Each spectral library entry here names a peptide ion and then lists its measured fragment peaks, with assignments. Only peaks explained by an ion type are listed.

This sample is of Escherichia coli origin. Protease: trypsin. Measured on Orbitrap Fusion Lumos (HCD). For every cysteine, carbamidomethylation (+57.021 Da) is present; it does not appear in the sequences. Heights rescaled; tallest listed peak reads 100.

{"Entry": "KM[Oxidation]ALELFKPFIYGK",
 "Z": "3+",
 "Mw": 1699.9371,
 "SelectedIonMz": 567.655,
 "peak_mz": [186.124, 204.135, 212.140, 245.129, 276.172, 358.214, 362.707, 367.199, 426.754, 480.284, 521.278, 546.323, 556.831, 561.980, 562.315, 589.304, 627.353, 638.390, 702.388, 713.414, 724.406, 754.933, 755.433, 778.426, 785.459, 786.932, 849.457, 852.502, 977.551, 999.570],
 "h": [6, 19, 5, 10, 10, 13, 22, 21, 7, 8, 6, 35, 12, 39, 51, 16, 8, 6, 20, 15, 100, 13, 13, 6, 11, 26, 37, 12, 5, 8],
 "assignment": ["y2-18", "y2", "b2-64", "int(PF)", "int(FK)", "int(PFI)", "y6^2", "y3", "y7^2", "y4", "int(PFIY)", "parent-64^3", "y9^2", "parent-17^3", "parent-17^3 iso1", "b5", "y5", "b6-64", "b6", "y12^2", "y6", "y13-64^2", "y13-64^2 iso1", "y13-17^2", "b7-64", "y13^2", "b7", "y7", "b8", "y8"]}
Assignment confidence: firm, 99%

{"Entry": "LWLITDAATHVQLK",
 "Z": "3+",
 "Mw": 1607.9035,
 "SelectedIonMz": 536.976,
 "peak_mz": [159.092, 199.181, 227.176, 260.198, 272.177, 300.172, 413.256, 434.258, 487.326, 491.771, 542.295, 598.837, 624.385, 646.374, 655.379, 725.433, 748.420, 796.470, 867.507, 982.534, 1083.582],
 "h": [3, 14, 6, 3, 25, 54, 10, 4, 3, 4, 27, 34, 5, 5, 100, 7, 14, 7, 6, 8, 21],
 "assignment": ["imm. W", "int(LI-28)", "int(LI)", "y2", "a2", "b2", "b3", "y8^2", "y4", "y9^2", "y10^2", "y11^2", "y5", "y12-18^2", "y12^2", "y6", "y13^2", "y7", "y8", "y9", "y10"]}
Assignment confidence: firm, 99%

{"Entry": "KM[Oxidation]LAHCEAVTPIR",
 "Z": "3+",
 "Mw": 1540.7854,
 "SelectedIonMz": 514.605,
 "peak_mz": [175.119, 379.179, 385.257, 443.701, 473.247, 479.219, 486.305, 493.272, 493.605, 508.929, 528.754, 541.776, 579.277, 585.374, 597.319, 633.837, 656.411, 707.355, 785.455, 945.486],
 "h": [28, 33, 41, 61, 54, 71, 71, 59, 61, 100, 51, 31, 24, 83, 46, 38, 95, 61, 52, 45],
 "assignment": ["y1", "b6^2", "y3", "b7^2", "y8^2", "b8^2", "y4", "parent-64^3", "parent-64^3 iso1", "parent-17^3", "b9^2", "y9^2", "b10^2", "y5", "b5", "y11^2", "y6", "y12^2", "y7", "y8"]}
Assignment confidence: firm, 99%